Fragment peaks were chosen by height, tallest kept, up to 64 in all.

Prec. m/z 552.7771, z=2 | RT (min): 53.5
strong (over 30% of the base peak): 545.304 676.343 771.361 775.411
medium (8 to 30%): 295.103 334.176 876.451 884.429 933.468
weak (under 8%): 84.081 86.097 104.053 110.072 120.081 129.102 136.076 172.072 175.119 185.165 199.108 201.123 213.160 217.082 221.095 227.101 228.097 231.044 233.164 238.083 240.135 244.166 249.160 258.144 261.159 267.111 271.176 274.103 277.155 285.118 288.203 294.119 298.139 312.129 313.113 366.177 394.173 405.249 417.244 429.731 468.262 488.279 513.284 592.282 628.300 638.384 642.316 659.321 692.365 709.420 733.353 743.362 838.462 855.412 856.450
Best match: GNGTVMGAELR
P(correct): 80%
Close rivals: GNGTVMGAEIR 15%
The I/L forms fit the peaks equally well.
Precursor neutral mass: 1103.540 Da
Peak identities for the leading candidate: 175.119 [y1 +R], 288.203 [y2 +L], 417.244 [y3 +E], 488.279 [y4 +A], 545.304 [y5 +G], 676.343 [y6 +M], 775.411 [y7 +V], 876.451 [y8 +T], 172.072 [b2 +GN], 271.176 [y2-NH3], 659.321 [y6-NH3], 429.731 [y8-H2O 2+], 312.129 [b4-H2O], 313.113 [b4-NH3], 201.123 [internal-TV], 240.135 [internal-GTV-H2O], 258.144 [internal-GTV], 86.097 [L/I immonium], 104.053 [M immonium]

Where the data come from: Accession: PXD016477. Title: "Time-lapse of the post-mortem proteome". The sample was sourced from Mus musculus. Proteolytic enzyme: trypsin. MS instrument: Q Exactive.